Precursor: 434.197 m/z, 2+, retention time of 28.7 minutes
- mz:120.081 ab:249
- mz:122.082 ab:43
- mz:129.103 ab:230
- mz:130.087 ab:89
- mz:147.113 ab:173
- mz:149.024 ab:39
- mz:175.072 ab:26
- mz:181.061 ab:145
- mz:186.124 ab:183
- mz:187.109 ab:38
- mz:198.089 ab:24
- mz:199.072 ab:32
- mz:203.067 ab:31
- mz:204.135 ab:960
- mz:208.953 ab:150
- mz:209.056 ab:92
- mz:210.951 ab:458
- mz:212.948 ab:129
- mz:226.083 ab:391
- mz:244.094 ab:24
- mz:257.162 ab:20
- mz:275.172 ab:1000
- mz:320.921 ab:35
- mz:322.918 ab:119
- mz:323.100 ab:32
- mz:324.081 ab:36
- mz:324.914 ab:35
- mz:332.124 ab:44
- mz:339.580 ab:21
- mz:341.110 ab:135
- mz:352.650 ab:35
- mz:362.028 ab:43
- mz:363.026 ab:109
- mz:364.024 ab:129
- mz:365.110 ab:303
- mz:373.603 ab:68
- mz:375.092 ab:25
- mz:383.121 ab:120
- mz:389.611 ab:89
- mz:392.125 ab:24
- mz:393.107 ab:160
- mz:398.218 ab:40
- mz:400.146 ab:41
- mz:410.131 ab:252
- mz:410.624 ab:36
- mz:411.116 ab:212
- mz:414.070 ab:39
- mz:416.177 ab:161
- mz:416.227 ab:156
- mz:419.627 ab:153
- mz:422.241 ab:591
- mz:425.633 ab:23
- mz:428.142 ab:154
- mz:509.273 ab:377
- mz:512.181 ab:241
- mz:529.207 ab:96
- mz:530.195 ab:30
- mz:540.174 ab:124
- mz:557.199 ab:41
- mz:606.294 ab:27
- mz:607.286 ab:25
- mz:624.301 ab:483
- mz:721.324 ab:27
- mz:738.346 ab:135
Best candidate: ENDSFAGK - 99%
Elemental formula: C36H54N10O15; Intensity explained: 56%; Protein: WD repeat-containing protein 1 (WDR1, O75083); Position in protein: 355-362; Measured neutral mass: 866.379 Da; Order taken from the database: none
Ion assignments:
mz,ion
275.17,y3
204.14,y2
422.24,y4
624.30,y6
226.08,b2-H2O
509.27,y5
120.08,immonium F
129.10,y1-H2O
186.12,y2-H2O
147.11,y1
428.14,b4-H2O
341.11,b3-H2O
738.35,y7
130.09,y1-NH3
187.11,y2-NH3
203.07,int. DS
606.29,y6-H2O
721.32,y7-NH3
175.07,int. DS-CO
244.09,b2
257.16,y3-H2O

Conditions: The material is from Homo sapiens. Ions fragmented via HCD.